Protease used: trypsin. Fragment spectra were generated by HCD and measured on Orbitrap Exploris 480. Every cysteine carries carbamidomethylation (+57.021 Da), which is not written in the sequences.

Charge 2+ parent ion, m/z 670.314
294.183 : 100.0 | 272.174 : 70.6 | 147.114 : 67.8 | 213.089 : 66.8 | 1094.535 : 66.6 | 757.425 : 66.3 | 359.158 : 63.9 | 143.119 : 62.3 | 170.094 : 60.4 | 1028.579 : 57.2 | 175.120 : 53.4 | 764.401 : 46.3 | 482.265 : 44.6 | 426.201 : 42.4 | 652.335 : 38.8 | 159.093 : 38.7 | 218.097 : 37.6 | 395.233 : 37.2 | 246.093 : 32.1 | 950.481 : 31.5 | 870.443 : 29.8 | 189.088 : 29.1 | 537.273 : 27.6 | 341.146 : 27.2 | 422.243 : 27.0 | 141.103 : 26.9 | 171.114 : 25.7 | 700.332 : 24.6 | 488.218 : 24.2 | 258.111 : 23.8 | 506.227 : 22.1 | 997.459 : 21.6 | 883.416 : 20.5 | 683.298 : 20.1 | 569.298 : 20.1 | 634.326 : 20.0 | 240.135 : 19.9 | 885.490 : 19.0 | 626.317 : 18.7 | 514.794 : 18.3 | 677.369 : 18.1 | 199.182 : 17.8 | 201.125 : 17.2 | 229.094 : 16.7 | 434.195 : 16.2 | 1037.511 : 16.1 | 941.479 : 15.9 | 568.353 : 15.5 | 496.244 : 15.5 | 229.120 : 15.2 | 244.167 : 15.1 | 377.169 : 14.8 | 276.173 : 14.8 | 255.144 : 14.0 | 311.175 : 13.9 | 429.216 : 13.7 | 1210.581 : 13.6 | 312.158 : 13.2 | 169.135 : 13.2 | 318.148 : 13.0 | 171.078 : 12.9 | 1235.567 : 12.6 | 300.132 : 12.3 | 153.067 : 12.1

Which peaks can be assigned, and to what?
ion	m/z
y1	175.120
y2	272.174
y5	677.369
y6	764.401
y7	950.481
y8	1037.511
y9	1094.535
b2	246.093
y2-NH3	255.144
a2	218.097
Imm-W	159.093

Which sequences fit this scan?
NMGSWSYIEPR (near certain, 99%)

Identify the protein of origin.
2-oxoglutarate dehydrogenase complex component E1 (A0A8R2R8L1), residues 972 to 982 (not unique: other genes encoding it, 4).